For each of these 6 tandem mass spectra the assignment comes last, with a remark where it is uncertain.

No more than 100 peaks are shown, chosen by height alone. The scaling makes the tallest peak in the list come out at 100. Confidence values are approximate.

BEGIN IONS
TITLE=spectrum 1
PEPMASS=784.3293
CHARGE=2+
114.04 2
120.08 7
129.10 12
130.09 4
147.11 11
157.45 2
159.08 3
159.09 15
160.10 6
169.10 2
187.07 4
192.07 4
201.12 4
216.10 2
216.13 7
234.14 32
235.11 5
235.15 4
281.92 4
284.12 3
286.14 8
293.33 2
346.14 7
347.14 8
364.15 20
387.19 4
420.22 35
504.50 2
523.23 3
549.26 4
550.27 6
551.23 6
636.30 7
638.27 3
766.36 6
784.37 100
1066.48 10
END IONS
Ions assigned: 550.27 y4 | 201.12 a2 | 159.09 Imm-W
Possible identities:
* EVWC[+71.0371]QEDGDM[+15.9949]LR (confidence 35%)
Observed mass: 1566.644 Da

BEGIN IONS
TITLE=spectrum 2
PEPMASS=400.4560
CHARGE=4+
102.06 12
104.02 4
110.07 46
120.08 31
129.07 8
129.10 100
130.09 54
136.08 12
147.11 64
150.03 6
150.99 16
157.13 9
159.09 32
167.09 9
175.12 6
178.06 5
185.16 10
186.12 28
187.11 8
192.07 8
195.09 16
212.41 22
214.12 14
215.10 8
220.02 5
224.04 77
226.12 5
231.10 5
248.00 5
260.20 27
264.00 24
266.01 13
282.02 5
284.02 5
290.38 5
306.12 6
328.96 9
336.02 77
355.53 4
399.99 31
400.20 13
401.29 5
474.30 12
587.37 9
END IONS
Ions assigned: none
Possible identities: no peptide assigned
Observed mass: 1597.795 Da

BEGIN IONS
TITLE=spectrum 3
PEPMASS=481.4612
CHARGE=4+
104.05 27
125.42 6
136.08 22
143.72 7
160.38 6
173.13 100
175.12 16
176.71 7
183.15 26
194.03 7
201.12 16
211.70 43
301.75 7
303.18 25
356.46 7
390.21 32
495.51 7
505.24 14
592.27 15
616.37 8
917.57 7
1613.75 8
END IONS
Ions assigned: none
Possible identities: unassigned
Observed mass: 1921.816 Da

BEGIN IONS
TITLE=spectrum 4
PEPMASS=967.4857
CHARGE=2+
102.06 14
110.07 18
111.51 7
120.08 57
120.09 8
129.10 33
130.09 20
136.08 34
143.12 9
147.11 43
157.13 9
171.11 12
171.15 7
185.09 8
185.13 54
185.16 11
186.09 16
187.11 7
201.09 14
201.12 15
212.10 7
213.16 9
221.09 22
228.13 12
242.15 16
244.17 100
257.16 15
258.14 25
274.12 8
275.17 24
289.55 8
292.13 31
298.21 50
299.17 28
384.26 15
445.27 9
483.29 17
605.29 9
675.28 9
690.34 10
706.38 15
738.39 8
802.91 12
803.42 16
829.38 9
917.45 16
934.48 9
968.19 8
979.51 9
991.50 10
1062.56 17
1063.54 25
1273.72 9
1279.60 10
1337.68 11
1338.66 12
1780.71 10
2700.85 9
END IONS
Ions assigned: none
Possible identities: no reliable match
Observed mass: 1932.957 Da

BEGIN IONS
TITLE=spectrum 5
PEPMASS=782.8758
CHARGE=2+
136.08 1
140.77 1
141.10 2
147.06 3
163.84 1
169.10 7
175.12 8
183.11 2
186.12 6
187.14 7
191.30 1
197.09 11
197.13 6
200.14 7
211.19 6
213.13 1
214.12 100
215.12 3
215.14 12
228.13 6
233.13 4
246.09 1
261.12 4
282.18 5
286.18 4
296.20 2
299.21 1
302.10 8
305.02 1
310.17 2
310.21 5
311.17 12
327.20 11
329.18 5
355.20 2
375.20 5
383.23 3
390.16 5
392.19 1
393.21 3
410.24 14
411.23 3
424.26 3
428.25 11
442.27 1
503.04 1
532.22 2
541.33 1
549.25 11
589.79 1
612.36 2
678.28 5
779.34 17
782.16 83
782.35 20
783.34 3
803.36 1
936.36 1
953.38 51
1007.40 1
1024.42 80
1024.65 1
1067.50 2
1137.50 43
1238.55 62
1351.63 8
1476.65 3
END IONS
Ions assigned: none
Possible identities: no reliable match
Observed mass: 1563.737 Da

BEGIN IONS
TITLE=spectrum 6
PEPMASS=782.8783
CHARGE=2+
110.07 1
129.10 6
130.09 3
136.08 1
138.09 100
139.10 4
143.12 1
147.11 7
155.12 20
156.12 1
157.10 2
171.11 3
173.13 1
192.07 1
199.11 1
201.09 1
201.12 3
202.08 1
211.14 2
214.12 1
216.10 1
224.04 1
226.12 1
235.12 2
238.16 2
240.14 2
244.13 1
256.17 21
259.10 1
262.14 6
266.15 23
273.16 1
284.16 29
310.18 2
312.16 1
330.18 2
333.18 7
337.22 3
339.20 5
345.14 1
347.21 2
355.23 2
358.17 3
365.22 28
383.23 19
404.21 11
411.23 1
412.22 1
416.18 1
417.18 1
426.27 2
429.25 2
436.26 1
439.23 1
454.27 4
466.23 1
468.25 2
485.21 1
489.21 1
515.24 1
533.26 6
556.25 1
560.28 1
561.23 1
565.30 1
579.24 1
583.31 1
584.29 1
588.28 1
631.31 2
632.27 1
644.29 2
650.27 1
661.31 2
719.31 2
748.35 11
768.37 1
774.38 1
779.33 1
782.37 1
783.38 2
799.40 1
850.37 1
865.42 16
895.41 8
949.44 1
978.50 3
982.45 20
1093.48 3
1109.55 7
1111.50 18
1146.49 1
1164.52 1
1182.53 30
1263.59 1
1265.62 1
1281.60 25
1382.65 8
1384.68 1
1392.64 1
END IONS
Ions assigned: none
Possible identities: not identified
Observed mass: 1563.742 Da

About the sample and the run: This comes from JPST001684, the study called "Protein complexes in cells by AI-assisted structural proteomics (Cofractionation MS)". Species of origin: Bacillus subtilis subsp. subtilis str. 168. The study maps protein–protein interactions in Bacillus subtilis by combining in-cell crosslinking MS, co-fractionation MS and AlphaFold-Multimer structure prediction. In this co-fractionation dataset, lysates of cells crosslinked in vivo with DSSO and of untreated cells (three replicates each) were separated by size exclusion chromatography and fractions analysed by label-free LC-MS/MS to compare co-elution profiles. Digested with trypsin. Acquired on Q Exactive.